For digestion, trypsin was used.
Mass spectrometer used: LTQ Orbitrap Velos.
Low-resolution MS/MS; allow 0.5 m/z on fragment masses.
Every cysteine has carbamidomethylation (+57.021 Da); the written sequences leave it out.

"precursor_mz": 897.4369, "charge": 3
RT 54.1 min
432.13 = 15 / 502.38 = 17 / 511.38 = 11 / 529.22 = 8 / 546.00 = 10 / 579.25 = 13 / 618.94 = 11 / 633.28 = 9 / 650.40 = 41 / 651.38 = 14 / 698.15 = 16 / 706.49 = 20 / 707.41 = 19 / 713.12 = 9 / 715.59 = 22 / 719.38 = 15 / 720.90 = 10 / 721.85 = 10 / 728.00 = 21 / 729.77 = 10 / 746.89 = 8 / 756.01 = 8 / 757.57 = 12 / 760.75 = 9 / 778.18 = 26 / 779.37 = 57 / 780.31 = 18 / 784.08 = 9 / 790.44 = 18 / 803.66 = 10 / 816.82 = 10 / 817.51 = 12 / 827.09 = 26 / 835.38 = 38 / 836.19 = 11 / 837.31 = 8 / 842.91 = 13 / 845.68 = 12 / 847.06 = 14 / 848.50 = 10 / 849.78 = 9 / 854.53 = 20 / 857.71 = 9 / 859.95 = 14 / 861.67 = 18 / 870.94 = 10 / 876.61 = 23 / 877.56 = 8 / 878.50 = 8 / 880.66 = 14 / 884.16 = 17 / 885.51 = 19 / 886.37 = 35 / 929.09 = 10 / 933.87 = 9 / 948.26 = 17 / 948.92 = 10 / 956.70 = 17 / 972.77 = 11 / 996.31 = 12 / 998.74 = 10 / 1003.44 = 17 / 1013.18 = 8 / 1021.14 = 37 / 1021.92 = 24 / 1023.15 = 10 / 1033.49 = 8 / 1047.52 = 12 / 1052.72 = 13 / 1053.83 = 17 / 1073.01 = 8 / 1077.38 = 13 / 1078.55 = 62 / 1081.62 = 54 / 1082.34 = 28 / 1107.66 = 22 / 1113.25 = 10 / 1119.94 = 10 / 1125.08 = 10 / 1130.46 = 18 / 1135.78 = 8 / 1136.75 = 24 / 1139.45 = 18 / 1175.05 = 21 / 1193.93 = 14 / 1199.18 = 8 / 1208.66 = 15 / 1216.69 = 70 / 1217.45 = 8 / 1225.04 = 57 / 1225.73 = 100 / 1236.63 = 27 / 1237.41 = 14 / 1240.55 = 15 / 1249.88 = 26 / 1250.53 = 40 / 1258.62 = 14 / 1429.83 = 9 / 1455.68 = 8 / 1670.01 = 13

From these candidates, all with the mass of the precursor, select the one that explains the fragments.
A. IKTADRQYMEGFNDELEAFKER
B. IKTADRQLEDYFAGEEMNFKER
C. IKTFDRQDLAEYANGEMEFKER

The answer is A, IKTADRQYMEGFNDELEAFKER. Matched b and y ions: 27 for A, 13 for B and 9 for C.

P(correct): 0.99
Peaks accounted for: 432.13 y3 or b11³⁺; 511.38 b5-H2O or y8²⁺; 529.22 b5; 579.25 y4; 618.94 b10²⁺; 650.40 y5; 651.38 y5+i; 720.90 b12²⁺; 728.00 y12²⁺; 778.18 b13²⁺; 779.37 y6; 780.31 y6+i; 835.38 b14²⁺; 956.70 b16²⁺; 1021.14 b17²⁺; 1081.62 y17²⁺; 1107.66 b9; 1136.75 y9; 1225.04 y20²⁺; 1236.63 b10; 1250.53 y10; 1258.62 b21²⁺